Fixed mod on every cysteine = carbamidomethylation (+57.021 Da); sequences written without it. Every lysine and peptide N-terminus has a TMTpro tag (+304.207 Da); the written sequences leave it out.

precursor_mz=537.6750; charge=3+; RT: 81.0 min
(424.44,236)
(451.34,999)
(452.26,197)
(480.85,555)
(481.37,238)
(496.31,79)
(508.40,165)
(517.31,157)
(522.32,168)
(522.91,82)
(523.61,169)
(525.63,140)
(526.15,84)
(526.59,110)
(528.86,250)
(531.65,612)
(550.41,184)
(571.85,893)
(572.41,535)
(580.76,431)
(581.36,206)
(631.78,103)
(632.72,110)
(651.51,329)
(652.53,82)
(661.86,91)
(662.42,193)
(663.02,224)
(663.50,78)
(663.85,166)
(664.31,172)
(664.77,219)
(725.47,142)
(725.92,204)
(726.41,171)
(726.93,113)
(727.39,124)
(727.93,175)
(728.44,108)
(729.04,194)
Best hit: FAPNLITVK
How sure: very high
Alternatives: none
Chemical formula: C64[13C]14H129N13[15N]4O18; Monoisotopic mass: 1610.0053 Da; Share of listed intensity explained: 31%; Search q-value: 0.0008; Source protein: RNA polymerase II subunit A C-terminal domain phosphatase (CTDP1, Q9Y5B0); Organism: Homo sapiens; Observed mass: 1610.003 Da; Residues whose order the peaks leave open: F1-P3, N4-L5
Fragment annotation: 424.44: b(5)^2 | 451.34: y(1) | 480.85: b(6)^2 | 496.31: y(6)^2 | 550.41: y(2) | 580.76: b(8)^2 or y(8)^2 | 651.51: y(3) | 652.53: y(3) 13C

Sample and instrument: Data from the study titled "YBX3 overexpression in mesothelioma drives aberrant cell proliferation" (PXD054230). In terms of species, the sample is from Homo sapiens. Protease for the digest: trypsin. For these measurements the instrument was Orbitrap Fusion Lumos and fragmentation was done by CID. The fragment scans are low resolution (about ±0.5 m/z).